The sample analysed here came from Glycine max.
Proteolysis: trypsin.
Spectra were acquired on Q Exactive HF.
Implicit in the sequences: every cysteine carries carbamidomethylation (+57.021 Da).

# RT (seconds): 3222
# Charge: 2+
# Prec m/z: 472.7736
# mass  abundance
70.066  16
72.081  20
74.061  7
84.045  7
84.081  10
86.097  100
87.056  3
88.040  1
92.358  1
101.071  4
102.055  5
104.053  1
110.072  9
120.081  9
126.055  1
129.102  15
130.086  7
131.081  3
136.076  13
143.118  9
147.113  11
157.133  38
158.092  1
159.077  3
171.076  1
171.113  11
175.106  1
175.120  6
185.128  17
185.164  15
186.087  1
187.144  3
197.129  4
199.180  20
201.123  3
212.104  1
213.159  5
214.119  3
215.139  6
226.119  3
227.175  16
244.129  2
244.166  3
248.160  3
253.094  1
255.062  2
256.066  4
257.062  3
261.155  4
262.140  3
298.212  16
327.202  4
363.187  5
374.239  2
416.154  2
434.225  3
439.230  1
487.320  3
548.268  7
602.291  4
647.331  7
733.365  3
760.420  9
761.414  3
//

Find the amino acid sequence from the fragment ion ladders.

Precursor record: m/z 472.7736 | charge 2+ | neutral mass 943.533 Da.

Take water plus a proton (19.018) as the start and read the y series from the C-terminus:
y1 147.113: +128.095 = K
y2 262.140: +115.027 = D
y3 363.187: +101.047 = T
y4 434.225: +71.038 = A
y5 548.268: +114.043 = N
y6 647.331: +99.063 = V
y7 760.420: +113.089 = L/I
From: last y ion; to: whole peptide (MH+); difference: 184.12 = possibly A + L/I (order not shown)

Reading the b ions from the N-terminus, with a proton (1.007) as the start:
b2 185.128: +184.121 = possibly A + L/I (order not shown)
b3 298.212: +113.084 = L/I

Reading, N- to C-terminus: <gap 184.121>LVNATDK (unresolved stretches are given as masses). Mass does not tell L from I, so L stands for either.

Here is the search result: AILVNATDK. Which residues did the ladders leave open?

The gap of 184.121 is AI, calculated 184.121.
Total: 943.534 Da calculated, 943.533 Da from the precursor.

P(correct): 0.99
Matched peaks:
- y1, 147.113
- y2, 262.140
- y3, 363.187
- y4, 434.225
- y5, 548.268
- y6, 647.331
- y7, 760.420
- b2, 185.128
- b3, 298.212
- y1-H2O, 129.102
- y1-NH3, 130.086
- y2-H2O, 244.129
- a2, 157.133
- int(NA-CO), 158.092
- int(LV-CO), 185.164
- int(NA), 186.087
- int(IL-CO), 199.180
- int(LV), 213.159
- int(VN), 214.119
- int(IL), 227.175
- int(LVN), 327.202
- imm V, 72.081
- imm T, 74.061
- imm K-NH3, 84.081
- imm L/I, 86.097
- imm N, 87.056
- imm D, 88.040